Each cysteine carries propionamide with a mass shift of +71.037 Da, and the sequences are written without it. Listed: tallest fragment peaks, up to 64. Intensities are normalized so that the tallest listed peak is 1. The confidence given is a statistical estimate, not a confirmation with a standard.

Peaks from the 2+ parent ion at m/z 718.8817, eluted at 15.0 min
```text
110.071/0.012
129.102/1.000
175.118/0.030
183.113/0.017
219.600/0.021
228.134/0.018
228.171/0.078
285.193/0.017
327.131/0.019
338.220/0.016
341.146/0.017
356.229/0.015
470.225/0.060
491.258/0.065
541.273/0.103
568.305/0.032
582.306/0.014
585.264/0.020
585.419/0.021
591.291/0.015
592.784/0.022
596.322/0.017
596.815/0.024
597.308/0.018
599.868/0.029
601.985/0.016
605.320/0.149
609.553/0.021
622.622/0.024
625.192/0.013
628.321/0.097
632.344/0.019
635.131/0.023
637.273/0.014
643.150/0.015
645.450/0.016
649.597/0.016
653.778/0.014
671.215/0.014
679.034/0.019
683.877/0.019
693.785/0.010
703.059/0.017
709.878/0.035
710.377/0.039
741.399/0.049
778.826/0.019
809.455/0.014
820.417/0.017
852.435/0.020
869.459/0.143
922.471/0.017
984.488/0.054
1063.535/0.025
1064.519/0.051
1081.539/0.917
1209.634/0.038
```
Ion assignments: 175.118 [y1 +R], 491.258 [y4 +SQT], 628.321 [y5 +H], 741.399 [y6 +L], 869.459 [y7 +Q], 984.488 [y8 +D], 1081.539 [y9 +P], 541.273 [y9^2], 1209.634 [y10 +K], 605.320 [y10^2], 228.134 [b3 +AGV], 356.229 [b4 +K], 568.305 [b6 +PD], 809.455 [b8 +QL], 852.435 [y7-17], 1063.535 [y9-18], 1064.519 [y9-17], 596.322 [y10-18^2], 338.220 [b4-18], 709.878 [parent-18^2], 710.377 [parent-17^2], 228.171 [VK internal], 285.193 [GVK internal], 341.146 [PDQ internal], 591.291 [PDQLH internal], 110.071 [imm(H)]
Match: AGVKPDQLHSQTR
Probability correct: 99%
Molecular formula: C60H101N21O20
Theoretical neutral mass: 1435.7532 Da
Explained intensity: 57%
Cleavages seen: 8 of 12

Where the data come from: Digested with trypsin. Data acquired on Q Exactive.